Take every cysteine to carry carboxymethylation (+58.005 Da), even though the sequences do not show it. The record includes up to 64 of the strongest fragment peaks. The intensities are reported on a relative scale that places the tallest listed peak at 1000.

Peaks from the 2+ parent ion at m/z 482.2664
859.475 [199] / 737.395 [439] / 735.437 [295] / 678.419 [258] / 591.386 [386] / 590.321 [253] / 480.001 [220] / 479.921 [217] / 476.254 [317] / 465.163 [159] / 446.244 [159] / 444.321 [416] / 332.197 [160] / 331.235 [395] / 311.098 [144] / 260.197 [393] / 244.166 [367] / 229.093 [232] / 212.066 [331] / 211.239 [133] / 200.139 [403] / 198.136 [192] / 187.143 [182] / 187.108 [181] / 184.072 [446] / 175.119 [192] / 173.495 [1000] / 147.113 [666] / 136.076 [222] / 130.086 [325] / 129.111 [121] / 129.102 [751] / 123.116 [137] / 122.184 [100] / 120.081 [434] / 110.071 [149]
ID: NNGSFLAIK
Reliability: 0.99
PTMs: none
Calculated monoisotopic mass: 962.5185 Da
Intensity explained: 46%
Bond coverage: 7 of 8
Source protein: A disintegrin and metalloproteinase with thrombospondin motifs 1 (ADAMTS1, Q9UHI8)
Organism: Homo sapiens
Neutral mass: 962.518 Da
Labelled peaks: 129.10 [y1-18], 147.11 [y1], 120.08 [immonium F], 444.32 [y4], 331.24 [y3], 260.20 [y2], 591.39 [y5], 212.07 [b2-17], 130.09 [y1-17], 735.44 [y7], 678.42 [y6], 229.09 [b2], 332.20 [internal-FLA]

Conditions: Taxonomy: Homo sapiens. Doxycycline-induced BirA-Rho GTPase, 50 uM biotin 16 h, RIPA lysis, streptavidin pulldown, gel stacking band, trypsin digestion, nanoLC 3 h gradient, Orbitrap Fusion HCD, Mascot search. Sample details: material: immortalized podocytes, streptavidin pulldown. Protease for the digest: trypsin. The instrument was Orbitrap Fusion.